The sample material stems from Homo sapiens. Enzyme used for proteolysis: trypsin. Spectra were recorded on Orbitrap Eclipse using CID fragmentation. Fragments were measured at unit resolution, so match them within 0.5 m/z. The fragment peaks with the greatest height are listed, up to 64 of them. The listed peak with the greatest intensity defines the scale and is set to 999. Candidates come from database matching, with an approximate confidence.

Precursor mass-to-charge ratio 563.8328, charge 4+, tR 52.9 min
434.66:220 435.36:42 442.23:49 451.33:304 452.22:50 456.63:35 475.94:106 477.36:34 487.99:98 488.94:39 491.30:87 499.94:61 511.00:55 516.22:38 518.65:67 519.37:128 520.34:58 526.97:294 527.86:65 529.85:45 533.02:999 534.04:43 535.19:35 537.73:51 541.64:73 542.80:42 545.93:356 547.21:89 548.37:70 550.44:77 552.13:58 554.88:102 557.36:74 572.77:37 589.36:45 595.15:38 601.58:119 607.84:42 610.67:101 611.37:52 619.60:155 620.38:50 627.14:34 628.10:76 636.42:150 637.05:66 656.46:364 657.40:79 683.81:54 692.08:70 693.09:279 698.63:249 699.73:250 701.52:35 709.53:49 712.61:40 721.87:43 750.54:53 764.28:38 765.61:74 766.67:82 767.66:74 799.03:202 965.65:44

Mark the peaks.
451.33 → y1
636.42 → y6^2
693.09 → y7^2
799.03 → y9^2
533.02 → y9^3
519.37 → b2
656.46 → b3
434.66 → b5^2
601.58 → b11^3
491.30 → b6^2 or a2
452.22 → y1+i
520.34 → b2+i
657.40 → b3+i

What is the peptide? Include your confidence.
1. (tmtpro)-TLHPDLGTDK(tmtpro)DK(tmtpro) (secure)

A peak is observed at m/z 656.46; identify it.
m/z 656.46 is identified as b3, representing the first 3 residues (TLH), charge 1+.